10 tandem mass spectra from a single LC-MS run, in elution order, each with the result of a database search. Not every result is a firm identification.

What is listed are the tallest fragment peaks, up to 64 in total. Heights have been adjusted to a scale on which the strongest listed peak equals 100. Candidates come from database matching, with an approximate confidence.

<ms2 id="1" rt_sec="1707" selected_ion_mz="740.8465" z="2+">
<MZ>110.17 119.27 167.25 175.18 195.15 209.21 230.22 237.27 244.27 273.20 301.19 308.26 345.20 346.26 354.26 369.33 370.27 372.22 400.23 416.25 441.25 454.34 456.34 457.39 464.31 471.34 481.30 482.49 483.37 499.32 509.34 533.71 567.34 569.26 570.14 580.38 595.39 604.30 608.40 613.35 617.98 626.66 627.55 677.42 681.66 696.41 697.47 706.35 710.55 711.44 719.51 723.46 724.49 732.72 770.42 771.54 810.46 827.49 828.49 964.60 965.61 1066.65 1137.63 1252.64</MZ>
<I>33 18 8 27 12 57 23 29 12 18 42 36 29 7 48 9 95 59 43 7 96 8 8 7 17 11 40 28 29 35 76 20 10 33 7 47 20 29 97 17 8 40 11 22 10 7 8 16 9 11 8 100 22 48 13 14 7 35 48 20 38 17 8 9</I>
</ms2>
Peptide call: TQDATHGNSLSH[+57.0215]R 90%
PTMs: carbamidomethylation on H12
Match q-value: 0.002
Precursor neutral mass: 1479.678 Da
Matched peaks:
- immonium H, 110.17
- y1, 175.18
- b2, 230.22
- b3, 345.20
- y2, 369.33
- b4, 416.25
- y3, 456.34
- b5-H2O, 499.32
- y4, 569.26
- y4+i, 570.14
- y11^2, 626.66
- b7, 711.44
- precursor-NH3^2, 732.72
- y6, 770.42
- y7-NH3, 810.46
- y7, 827.49
- y8, 964.60

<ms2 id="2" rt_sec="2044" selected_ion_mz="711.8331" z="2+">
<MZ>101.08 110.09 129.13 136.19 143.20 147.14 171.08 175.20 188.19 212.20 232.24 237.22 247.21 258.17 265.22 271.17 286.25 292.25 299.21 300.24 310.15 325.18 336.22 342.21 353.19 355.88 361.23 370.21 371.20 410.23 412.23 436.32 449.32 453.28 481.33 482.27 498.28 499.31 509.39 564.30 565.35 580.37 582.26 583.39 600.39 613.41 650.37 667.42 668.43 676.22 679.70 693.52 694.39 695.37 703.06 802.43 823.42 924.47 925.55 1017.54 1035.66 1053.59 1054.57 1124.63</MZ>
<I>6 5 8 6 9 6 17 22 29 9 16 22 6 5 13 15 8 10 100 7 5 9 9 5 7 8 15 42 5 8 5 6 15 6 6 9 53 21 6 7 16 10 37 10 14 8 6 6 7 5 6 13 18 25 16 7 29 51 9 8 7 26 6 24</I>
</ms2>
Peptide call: [+26.0157]-SGQAETLPDHEGR 85%
PTMs: an acetaldehyde adduct on the N-terminus
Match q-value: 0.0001
Precursor neutral mass: 1421.652 Da
Matched peaks:
- immonium H, 110.09
- a2, 143.20
- b2, 171.08
- y1, 175.20
- y2, 232.24
- a3, 271.17
- b3, 299.21
- a4, 342.21
- b4-NH3, 353.19
- y6^2, 355.88
- y3, 361.23
- b4, 370.21
- b4+i, 371.20
- y7^2, 412.23
- b5-NH3, 482.27
- y4, 498.28
- b5, 499.31
- b6-H2O, 582.26
- b6-H2O+i, 583.39
- b6, 600.39
- y5, 613.41
- b7-H2O, 695.37
- precursor-H2O^2, 703.06
- y7, 823.42
- y8, 924.47
- b9, 925.55
- y9-H2O, 1035.66
- y9, 1053.59
- y9+i, 1054.57
- y10, 1124.63

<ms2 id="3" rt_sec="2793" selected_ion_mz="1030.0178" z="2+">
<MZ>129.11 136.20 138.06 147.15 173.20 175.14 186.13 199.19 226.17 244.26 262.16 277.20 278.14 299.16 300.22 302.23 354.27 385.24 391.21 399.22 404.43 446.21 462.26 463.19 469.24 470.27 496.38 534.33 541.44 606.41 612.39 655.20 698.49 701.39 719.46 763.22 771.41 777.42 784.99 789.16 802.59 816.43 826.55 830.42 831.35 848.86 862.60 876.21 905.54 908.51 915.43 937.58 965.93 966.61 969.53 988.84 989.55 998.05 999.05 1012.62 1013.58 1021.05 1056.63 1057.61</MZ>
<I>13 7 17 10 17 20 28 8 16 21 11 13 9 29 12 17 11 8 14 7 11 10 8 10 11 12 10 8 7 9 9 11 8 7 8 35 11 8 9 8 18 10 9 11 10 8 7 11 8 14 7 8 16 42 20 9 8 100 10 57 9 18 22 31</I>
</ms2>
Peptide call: GQLIKDDEGRDQLQAM[+15.9949]PK picked at isotope +1 85%
PTMs: oxidation on M16
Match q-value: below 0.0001
Precursor neutral mass: 2058.021 Da (M+1 peak)
Matched peaks:
- y1-H2O, 129.11
- y1, 147.15
- b2, 186.13
- y2-H2O, 226.17
- y2, 244.26
- b3, 299.16
- y3, 391.21
- y4, 462.26
- b6, 655.20

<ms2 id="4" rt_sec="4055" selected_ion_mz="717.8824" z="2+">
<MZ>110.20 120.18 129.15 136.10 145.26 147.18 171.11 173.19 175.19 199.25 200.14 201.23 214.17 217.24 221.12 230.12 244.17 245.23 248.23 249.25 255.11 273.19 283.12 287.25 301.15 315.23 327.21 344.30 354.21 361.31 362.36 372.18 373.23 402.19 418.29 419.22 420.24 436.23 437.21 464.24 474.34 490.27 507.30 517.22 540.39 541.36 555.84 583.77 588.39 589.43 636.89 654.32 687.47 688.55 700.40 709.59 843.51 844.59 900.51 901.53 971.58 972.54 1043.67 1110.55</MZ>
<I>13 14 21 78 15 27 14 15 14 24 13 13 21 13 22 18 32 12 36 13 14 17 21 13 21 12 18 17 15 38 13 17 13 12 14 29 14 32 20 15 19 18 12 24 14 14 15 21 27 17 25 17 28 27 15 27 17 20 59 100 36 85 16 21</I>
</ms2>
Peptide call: YGN[+0.9840]GAAGGVVNIITK 95%
PTMs: deamidation on N3
Precursor neutral mass: 1433.750 Da
Matched peaks:
- y1-H2O, 129.15
- y1, 147.18
- b2, 221.12
- y2, 248.23
- y3, 361.31
- y3+i, 362.36
- a5, 436.23
- b5, 464.24
- y4, 474.34
- a6, 507.30
- b6-H2O, 517.22
- y5, 588.39
- y6, 687.47
- y8, 843.51
- y9, 900.51
- y10, 971.58

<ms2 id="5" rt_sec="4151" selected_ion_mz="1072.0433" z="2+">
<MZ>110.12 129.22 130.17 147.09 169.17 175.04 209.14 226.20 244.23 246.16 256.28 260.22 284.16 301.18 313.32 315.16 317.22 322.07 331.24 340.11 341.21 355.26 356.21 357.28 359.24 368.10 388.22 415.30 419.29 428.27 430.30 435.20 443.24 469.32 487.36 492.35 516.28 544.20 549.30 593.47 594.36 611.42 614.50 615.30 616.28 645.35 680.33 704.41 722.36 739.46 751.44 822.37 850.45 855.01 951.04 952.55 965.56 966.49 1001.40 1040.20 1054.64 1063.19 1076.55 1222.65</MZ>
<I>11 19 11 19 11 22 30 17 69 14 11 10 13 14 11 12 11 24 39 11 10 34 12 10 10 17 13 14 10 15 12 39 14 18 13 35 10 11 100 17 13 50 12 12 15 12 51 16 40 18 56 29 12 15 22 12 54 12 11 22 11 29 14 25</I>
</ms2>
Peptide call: GEILGGMAAVEQPEKPAAQPK with a sodium ion in place of a proton (+21.982 Da); the site is not settled 90%
Precursor neutral mass: 2142.072 Da
Matched peaks:
- y1-H2O, 129.22
- y1, 147.09
- b2, 209.14
- y2-H2O, 226.20
- y2, 244.23
- b3, 322.07
- y3-NH3, 355.26
- b4, 435.20
- y4, 443.24
- b5, 492.35
- b6, 549.30
- y6, 611.42
- b7, 680.33
- y7, 739.46
- b8, 751.44
- b9, 822.37
- y17^2, 855.01
- y9, 965.56
- y9+i, 966.49
- precursor-H2O^2, 1063.19
- y10-NH3, 1076.55
- y11, 1222.65

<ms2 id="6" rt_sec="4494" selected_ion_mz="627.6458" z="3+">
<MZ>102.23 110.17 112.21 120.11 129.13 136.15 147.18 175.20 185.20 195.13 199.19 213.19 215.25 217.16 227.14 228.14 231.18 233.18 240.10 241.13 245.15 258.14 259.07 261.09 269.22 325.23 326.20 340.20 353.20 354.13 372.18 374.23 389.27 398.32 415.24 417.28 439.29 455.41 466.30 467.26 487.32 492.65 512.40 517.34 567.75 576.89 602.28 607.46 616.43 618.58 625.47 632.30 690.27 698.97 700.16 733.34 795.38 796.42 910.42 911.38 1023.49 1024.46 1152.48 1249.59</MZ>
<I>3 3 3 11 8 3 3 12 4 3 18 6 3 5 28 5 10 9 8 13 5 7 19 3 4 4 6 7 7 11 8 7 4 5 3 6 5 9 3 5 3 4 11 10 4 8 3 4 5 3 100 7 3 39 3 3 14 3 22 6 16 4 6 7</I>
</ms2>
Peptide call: EQ[+0.9840]IIFPEIDYDKVDR 55% / EQIIFPEIDYDKVDR picked at isotope +1 10%
Precursor neutral mass: 1879.916 Da
Matched peaks for the first candidate:
- immonium F, 120.11
- immonium Y, 136.15
- y1, 175.20
- y3^2, 195.13
- a2, 231.18
- b2-H2O, 241.13
- b2, 259.07
- b3-H2O, 354.13
- b3, 372.18
- y3, 389.27
- y6^2, 398.32
- b4-H2O, 467.26
- y8^2, 512.40
- y4, 517.34
- y9^2, 576.89
- y10^2 or b10^2, 625.47
- y11^2, 698.97
- y6, 795.38
- y7, 910.42
- y7+i, 911.38
- y8, 1023.49
- y8+i, 1024.46
- y9, 1152.48

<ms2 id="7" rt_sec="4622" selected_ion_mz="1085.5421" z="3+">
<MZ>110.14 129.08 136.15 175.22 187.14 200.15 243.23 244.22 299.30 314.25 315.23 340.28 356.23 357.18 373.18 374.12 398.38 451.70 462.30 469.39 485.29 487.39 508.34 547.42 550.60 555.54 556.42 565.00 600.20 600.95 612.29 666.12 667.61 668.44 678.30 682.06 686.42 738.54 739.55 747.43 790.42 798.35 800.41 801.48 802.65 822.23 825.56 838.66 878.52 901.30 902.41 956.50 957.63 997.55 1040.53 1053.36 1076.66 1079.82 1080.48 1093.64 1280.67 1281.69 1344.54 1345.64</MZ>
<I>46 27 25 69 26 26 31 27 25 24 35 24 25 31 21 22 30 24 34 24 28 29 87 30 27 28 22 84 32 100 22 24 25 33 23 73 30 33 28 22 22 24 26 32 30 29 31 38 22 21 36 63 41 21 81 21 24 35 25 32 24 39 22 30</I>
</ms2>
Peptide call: RYEEVSHNLAYLQAQLDEHGVNAQIQAR picked at isotope +2 90%
PTMs: none
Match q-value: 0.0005
Precursor neutral mass: 3253.604 Da (M+2 peak)
Matched peaks:
- immonium H, 110.14
- a1, 129.08
- immonium Y, 136.15
- y1, 175.22
- y3-H2O, 356.23
- y3, 374.12
- b7^2, 451.70
- y4-H2O, 469.39
- y4, 487.39
- b8^2, 508.34
- y10^2, 547.42
- b9^2, 565.00
- b10^2, 600.20
- y6-H2O, 668.44
- b11^2, 682.06
- y6, 686.42
- b12^2, 738.54
- b6-NH3, 747.43
- y7, 800.41
- y15^2, 825.56
- b7, 901.30
- b15^2, 902.41
- y9, 956.50
- y9+i, 957.63
- y10-NH3, 1076.66
- b18^2, 1080.48
- y10, 1093.64
- b11-H2O, 1344.54
- b11-NH3, 1345.64

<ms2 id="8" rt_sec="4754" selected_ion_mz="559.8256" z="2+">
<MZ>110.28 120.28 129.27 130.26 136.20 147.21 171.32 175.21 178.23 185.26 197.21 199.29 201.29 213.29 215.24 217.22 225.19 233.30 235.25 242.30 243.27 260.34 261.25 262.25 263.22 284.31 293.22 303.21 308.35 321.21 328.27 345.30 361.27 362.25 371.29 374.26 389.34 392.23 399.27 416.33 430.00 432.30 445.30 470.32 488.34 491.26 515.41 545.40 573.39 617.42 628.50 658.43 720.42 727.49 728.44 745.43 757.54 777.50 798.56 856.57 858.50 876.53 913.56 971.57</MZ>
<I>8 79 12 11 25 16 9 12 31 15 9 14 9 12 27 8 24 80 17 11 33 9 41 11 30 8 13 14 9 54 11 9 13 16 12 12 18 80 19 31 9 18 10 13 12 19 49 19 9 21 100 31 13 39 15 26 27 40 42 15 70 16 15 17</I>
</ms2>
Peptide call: [+26.0157]-ESVGFLVTIK 80% / FLLQEVLEK 5%
Precursor neutral mass: 1117.637 Da
Matched peaks for the first candidate:
- immonium F, 120.28
- y1, 147.21
- a2, 215.24
- b2-H2O, 225.19
- y2-H2O, 242.30
- b2, 243.27
- y2, 260.34
- y3, 361.27
- a4, 371.29
- y7^2, 389.34
- b4, 399.27
- y5, 573.39
- y6, 720.42
- y7, 777.50
- y8, 876.53

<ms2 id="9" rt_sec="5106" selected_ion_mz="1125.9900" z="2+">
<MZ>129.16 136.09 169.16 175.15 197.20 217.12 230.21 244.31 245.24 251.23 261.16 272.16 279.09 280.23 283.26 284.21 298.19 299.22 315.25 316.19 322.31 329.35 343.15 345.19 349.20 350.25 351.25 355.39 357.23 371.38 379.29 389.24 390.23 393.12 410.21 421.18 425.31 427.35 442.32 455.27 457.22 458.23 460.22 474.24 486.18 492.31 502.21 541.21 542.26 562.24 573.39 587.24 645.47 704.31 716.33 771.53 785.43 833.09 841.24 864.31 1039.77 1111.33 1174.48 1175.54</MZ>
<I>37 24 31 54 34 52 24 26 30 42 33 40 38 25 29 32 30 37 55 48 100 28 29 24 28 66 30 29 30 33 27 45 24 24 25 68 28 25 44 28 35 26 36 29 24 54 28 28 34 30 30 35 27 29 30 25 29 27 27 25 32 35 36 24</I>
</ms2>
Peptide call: DYAAAQTIEIGMADM[+15.9949]SEDFR picked at isotope +1 60% / DYAAAQTIEIGM[+15.9949]ADMSEDFR picked at isotope +1 25%
Precursor neutral mass: 2249.965 Da (M+1 peak)
Matched peaks for the first candidate:
- immonium Y, 136.09
- y1, 175.15
- a2, 251.23
- b2-H2O, 261.16
- b2, 279.09
- y2, 322.31
- b3, 350.25
- a4, 393.12
- b4, 421.18
- b5-H2O, 474.24
- b5, 492.31
- b7-NH3, 704.31
- y10, 1174.48
- y10+i, 1175.54

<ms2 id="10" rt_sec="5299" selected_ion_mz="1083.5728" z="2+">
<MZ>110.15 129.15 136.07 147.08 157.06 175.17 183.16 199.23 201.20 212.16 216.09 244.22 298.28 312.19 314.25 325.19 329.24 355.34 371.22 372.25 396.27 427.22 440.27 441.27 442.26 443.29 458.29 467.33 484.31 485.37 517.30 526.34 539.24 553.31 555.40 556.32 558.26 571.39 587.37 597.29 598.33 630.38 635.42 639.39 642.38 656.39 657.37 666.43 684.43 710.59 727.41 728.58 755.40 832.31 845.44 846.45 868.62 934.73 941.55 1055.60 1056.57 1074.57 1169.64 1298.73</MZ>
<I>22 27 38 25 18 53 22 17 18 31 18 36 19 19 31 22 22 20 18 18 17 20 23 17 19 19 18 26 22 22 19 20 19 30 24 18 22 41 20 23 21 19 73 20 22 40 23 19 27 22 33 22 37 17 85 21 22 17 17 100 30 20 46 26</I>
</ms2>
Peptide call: EAQQ[+0.9840]LLALENPLPLPAYER 75% / EAQ[+0.9840]QLLALENPLPLPAYER 20%
Precursor neutral mass: 2165.131 Da
Matched peaks for the first candidate:
- immonium Y, 136.07
- y1-H2O, 157.06
- y1, 175.17
- b2-H2O, 183.16
- b2, 201.20
- b3-NH3, 312.19
- b3, 329.24
- b4-H2O, 440.27
- b4, 458.29
- y3, 467.33
- b5-H2O, 553.31
- b5, 571.39
- y5, 635.42
- a6, 656.39
- b6-H2O, 666.43
- b6, 684.43
- a7, 727.41
- b7, 755.40
- y7, 845.44
- y7+i, 846.45
- b8, 868.62
- y8-NH3, 941.55
- y9, 1055.60
- y9+i, 1056.57
- precursor-H2O^2, 1074.57
- y10, 1169.64
- y11, 1298.73

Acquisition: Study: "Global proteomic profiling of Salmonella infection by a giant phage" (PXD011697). Experimental condition: organism: Salmonella enterica serovar Typhimurium; material: cells; medium: M9CA medium with glucose. The peptides result from digestion with trypsin. What were the spectra measured on? Orbitrap Fusion Lumos. Low-resolution MS/MS; allow 0.5 m/z on fragment masses.